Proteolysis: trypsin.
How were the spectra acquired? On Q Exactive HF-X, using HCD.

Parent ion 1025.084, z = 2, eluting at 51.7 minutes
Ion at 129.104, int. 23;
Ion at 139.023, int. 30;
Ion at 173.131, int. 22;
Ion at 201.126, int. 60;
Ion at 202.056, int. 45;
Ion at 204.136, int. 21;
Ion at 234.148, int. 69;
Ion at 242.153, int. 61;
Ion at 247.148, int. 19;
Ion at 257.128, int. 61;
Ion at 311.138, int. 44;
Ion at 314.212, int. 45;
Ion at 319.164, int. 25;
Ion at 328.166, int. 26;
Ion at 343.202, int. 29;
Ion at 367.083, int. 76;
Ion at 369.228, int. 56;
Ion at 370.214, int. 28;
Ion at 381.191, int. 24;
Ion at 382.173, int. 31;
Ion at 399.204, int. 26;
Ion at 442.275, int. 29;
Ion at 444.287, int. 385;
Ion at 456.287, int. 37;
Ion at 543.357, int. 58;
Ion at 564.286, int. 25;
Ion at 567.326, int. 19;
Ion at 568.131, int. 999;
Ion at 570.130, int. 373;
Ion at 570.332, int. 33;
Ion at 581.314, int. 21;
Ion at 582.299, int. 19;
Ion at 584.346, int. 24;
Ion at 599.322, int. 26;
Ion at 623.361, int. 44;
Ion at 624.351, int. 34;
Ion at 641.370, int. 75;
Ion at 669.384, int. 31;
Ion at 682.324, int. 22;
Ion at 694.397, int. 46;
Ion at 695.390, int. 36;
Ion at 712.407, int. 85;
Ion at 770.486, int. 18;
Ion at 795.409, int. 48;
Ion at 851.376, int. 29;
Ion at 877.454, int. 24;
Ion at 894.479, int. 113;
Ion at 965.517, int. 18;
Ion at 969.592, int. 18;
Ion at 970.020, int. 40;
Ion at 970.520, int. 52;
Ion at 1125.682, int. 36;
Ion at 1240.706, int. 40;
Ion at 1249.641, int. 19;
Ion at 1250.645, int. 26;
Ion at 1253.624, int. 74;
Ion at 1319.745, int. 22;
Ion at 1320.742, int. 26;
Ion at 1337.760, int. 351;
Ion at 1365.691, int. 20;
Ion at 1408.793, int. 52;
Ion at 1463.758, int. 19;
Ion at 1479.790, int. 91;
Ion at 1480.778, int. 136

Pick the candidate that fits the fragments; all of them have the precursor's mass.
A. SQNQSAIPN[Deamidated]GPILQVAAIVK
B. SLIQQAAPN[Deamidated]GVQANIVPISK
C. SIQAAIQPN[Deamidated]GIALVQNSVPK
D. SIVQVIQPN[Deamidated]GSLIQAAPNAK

SLIQQAAPN[Deamidated]GVQANIVPISK, labeled B. How many b and y ions does each candidate match? 0 for A, 16 for B, 7 for C and 1 for D.

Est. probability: 98%
Peak annotations:
129.104  y1-H2O
173.131  a2
201.126  b2
234.148  y2
314.212  b3
328.166  internal-QQA
370.214  internal-IQQ
399.204  internal-QQAA
442.275  b4
444.287  y4
543.357  y5
570.332  b5
623.361  b6-H2O
641.370  b6
669.384  y13 2+
694.397  b7-H2O
712.407  b7
770.486  y7
969.592  y9
1125.682  y11
1240.706  y12
1319.745  y13-H2O
1320.742  y13-NH3
1337.760  y13
1408.793  y14